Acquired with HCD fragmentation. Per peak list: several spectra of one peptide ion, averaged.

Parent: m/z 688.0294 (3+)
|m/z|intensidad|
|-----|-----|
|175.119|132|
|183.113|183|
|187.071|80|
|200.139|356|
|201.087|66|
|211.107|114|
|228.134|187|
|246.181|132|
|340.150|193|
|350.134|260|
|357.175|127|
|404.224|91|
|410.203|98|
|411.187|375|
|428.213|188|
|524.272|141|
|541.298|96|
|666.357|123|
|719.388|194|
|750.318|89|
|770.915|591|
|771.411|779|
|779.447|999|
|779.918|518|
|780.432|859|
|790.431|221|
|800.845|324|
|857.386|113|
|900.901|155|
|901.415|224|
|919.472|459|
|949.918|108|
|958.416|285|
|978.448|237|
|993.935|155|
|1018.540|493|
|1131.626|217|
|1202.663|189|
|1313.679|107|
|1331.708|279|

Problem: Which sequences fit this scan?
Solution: IDM(+15.99)KQVEALVEASKEEVK
P(correct): 99%

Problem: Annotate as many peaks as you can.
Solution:
ion	m/z
b14(2+) M+1	780.432
b14(2+)	779.918
y9	1018.540
y8	919.472
int(QV-CO)	200.139
y12	1331.708
y7	790.431
y10	1131.626
y6	719.388
y11	1202.663
int(QVEA)	428.213
int(QV)	228.134
y2	246.181
int(QVE)	357.175
y12(2+)	666.357
b2-H2O	211.107
int(EA)	201.087

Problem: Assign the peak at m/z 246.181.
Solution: The peak at m/z 246.181 is y2: the last 2 residues (VK), charge 1+.

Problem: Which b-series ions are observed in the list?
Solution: b14.

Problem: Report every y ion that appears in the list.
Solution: y2, y6, y7, y8, y9, y10, y11 and y12.